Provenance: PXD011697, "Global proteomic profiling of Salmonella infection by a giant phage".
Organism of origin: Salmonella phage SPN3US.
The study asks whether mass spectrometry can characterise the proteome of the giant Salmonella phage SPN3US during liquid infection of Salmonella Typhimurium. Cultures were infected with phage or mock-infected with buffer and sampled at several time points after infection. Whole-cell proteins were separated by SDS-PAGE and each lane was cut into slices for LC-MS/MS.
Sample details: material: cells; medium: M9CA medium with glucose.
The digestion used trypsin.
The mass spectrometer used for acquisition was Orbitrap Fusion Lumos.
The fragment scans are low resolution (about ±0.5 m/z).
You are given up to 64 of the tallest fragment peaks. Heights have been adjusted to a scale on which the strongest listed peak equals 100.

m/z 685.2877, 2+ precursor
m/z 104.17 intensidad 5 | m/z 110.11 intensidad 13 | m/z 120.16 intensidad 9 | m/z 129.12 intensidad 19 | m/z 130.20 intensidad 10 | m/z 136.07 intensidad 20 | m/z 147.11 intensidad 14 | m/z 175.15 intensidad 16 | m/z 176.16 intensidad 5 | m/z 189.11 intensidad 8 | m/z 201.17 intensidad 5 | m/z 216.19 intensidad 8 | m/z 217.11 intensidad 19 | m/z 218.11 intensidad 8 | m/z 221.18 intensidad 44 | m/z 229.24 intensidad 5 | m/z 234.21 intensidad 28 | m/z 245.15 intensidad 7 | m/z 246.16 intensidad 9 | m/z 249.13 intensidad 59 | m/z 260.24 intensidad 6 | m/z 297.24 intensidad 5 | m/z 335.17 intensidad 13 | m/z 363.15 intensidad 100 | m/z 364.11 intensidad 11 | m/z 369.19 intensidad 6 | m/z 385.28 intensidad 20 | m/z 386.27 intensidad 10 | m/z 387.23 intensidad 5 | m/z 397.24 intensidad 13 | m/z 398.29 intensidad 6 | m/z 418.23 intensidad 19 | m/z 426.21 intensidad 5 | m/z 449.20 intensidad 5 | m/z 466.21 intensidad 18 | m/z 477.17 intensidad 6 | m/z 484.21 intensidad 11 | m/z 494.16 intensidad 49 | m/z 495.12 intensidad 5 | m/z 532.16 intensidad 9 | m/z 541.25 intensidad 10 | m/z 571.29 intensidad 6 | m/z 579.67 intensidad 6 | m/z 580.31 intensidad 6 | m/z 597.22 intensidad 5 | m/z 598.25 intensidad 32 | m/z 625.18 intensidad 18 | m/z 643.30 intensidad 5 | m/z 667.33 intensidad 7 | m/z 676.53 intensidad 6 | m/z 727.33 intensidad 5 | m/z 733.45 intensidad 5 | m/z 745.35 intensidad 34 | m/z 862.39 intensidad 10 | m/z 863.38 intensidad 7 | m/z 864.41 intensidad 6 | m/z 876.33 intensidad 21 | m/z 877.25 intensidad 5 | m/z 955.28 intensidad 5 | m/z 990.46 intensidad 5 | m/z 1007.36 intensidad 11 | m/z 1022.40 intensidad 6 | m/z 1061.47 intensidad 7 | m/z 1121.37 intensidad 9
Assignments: 104.17 [immonium M] | 110.11 [immonium H] | 120.16 [immonium F] | 129.12 [y1-H2O] | 136.07 [immonium Y] | 147.11 [y1] | 216.19 [y2-H2O] | 217.11 [y2-NH3] | 221.18 [a2] | 234.21 [y2] | 249.13 [b2] | 335.17 [a3] | 363.15 [b3] | 364.11 [b3 M+1] | 397.24 [y3] | 466.21 [a4 or y4-H2O] | 477.17 [b4-NH3] | 484.21 [y4] | 494.16 [b4] | 495.12 [b4 M+1] | 541.25 [y5] | 580.31 [y6-H2O] | 597.22 [a5] | 598.25 [y6] | 625.18 [b5] | 727.33 [y7-H2O] | 745.35 [y7] | 876.33 [y8] | 877.25 [y8 M+1] | 955.28 [b9-H2O] | 990.46 [y9-NH3] | 1007.36 [y9] | 1121.37 [y10]
Possible identities:
#1 (pyro)-QHNMMFGGSYSK (prob. 0.99)
Precursor error: +1.3 ppm | Cleavages seen: 10 of 11 | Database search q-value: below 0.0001 | Observed mass: 1368.561 Da | Order taken from the database: Q1-H2